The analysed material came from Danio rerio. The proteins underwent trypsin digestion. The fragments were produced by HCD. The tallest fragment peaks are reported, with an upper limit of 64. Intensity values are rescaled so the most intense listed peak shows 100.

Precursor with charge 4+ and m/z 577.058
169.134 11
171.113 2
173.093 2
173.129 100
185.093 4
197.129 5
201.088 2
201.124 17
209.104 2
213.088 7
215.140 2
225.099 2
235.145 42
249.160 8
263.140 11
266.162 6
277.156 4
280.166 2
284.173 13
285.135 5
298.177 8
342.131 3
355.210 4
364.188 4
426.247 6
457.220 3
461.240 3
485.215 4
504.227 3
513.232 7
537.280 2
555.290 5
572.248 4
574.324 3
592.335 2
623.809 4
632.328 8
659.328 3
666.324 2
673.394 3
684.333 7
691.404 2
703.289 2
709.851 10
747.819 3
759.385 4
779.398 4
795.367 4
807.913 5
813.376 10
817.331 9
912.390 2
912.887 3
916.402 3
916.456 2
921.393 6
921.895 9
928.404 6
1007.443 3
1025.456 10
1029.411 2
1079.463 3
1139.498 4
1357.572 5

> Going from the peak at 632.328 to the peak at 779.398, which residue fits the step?
Delta = 147.070; match: phenylalanine (F) (residue mass 147.068).

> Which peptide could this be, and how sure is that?
- YLTTLVPVTASSGVHFPNHHK	very high, 99%

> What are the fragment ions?
249.160: a2 | 266.162: y2-H2O | 277.156: b2 | 284.173: y2 | 461.240: b4-H2O | 574.324: b5-H2O | 592.335: b5 | 623.809: y11^2 | 632.328: y5 | 659.328: y12^2 | 673.394: b6-H2O | 691.404: b6 | 709.851: y13^2 | 759.385: y14^2 | 779.398: y6 | 807.913: y15^2 | 916.456: y7
Another precursor seems to contribute: SLYVAEFHSMNPDEEEAAHK, 4+, precursor 576.76. Ions: 201.124: b2 | 355.210: y3 | 364.188: b3 | 426.247: y4 | 555.290: y5 | 684.333: y6 | 813.376: y7 | 928.404: y8 | 1025.456: y9 | 1139.498: y10 | 1357.572: y12